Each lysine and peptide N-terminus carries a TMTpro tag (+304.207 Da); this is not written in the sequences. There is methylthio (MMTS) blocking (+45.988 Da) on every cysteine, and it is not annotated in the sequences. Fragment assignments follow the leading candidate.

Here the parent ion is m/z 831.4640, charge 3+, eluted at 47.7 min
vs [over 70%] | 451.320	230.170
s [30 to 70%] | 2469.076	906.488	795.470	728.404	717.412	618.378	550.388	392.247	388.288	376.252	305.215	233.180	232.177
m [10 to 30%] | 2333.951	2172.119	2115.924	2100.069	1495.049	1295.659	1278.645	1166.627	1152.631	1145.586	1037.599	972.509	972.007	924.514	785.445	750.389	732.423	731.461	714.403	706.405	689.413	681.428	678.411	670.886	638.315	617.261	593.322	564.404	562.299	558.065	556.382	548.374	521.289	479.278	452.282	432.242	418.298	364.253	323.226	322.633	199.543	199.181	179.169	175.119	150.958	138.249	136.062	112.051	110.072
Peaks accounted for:
451.320 y1 +K
550.388 y2 +V
681.428 y3 +M
795.470 y4 +N
924.514 y5 +E
1037.599 y6 +I
1152.631 y7 +D
392.247 b1 +S
479.278 b2 +S
593.322 b4 +GG
706.405 b5 +L
670.886 b8^2+ +SKD
728.404 b9^2+ +D
906.488 b12^2+ +IEN
972.007 b13^2+ +M
364.253 a1
678.411 a5
305.215 tag ion
972.509 b13^2+ isotope
Sequence: SSGGLSKDDIENMVK
Conf.: very strong
Lower-ranked matches: none
Modified residues: only the fixed ones
Chemical formula: C88[13C]21H185N21[15N]6O35S
Taxon: Homo sapiens

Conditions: Material from Homo sapiens was analysed. Sample conditions: strain: LNCaP; material: nuclear lysate. Peptides were generated by digestion with trypsin. MS instrument: Orbitrap Exploris 480 | fragmentation: HCD.